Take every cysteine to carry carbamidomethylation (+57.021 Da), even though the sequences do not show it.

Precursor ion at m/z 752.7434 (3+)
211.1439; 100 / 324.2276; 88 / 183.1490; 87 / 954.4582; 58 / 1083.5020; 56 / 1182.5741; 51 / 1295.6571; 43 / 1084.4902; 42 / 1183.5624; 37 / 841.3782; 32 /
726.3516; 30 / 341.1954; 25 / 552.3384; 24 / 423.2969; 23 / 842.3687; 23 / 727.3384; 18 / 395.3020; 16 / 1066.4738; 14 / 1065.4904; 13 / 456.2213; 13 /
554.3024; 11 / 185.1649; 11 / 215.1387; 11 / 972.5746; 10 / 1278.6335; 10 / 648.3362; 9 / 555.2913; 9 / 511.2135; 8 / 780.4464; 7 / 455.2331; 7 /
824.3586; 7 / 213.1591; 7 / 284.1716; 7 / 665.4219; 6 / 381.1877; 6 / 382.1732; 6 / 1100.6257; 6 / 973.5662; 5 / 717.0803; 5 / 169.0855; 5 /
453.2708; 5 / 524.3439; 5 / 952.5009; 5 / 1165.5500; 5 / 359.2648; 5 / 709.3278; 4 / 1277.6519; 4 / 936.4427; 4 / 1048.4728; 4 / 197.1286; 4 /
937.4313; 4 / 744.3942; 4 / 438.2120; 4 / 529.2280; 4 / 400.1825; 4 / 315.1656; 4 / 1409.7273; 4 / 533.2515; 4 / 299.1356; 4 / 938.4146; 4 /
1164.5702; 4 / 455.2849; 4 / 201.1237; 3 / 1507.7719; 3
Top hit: [+27.9949]-VGNTELSISNLQSADQVLLVK
Chance of being right: 0.40
Measured neutral mass: 2255.208 Da
Fragment matches:
ion	m/z
y3	359.2648
y9	972.5746
y10	1100.6257
b3	299.1356
b4	400.1825
b5	529.2280
b4-H2O	382.1732
b5-H2O	511.2135

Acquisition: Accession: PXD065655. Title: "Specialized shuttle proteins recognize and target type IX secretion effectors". The sample was obtained from Flavobacterium johnsoniae. Experimental condition: strain: CJ1827 (streptomycin-resistant derivative of ATCC 17061); material: cell lysate; medium: Casitone Yeast Extract (CYE); extract: anti-GFP co-immunoprecipitation after DSSO cross-linking. For digestion, trypsin was used. Instrument: Q Exactive Plus. These are deconvoluted peaks, so an ion of higher charge, the precursor included, can appear at its 1+ m/z.